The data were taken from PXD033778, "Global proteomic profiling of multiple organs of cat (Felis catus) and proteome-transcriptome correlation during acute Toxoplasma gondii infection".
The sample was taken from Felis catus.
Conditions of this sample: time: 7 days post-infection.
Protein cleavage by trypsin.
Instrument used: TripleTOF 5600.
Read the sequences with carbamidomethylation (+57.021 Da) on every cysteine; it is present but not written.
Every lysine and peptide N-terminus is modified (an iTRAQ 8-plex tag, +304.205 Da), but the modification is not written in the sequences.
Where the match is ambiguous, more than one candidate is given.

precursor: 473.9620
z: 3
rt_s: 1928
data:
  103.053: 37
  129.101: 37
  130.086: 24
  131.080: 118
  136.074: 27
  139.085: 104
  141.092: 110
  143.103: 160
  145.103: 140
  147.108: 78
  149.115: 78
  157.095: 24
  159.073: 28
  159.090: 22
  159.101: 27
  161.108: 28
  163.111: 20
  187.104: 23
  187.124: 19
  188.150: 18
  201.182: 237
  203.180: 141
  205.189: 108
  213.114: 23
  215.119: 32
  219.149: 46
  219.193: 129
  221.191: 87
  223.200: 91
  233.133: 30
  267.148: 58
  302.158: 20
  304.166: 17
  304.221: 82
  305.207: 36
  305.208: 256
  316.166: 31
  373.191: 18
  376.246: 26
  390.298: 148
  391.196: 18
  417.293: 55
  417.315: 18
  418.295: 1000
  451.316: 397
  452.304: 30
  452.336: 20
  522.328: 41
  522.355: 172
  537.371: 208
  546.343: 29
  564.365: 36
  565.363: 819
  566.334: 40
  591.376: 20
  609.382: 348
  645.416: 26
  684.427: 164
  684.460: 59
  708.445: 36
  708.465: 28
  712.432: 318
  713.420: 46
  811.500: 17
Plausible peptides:
1) IFFVSAK - 0.99
Mods: only the fixed ones | Elemental formula: C55[13C]14H110N14[15N]2O15 | Theoretical neutral mass: 1418.8747 Da | Bond coverage: 6 of 6 | Residues the ladder does not order: none
Matched peaks:
- 390.298: a1
- 418.295: b1
- 451.316: y1
- 522.355: y2
- 537.371: a2
- 565.363: b2
- 591.376: y3-18
- 609.382: y3
- 712.432: b3
- 811.500: b4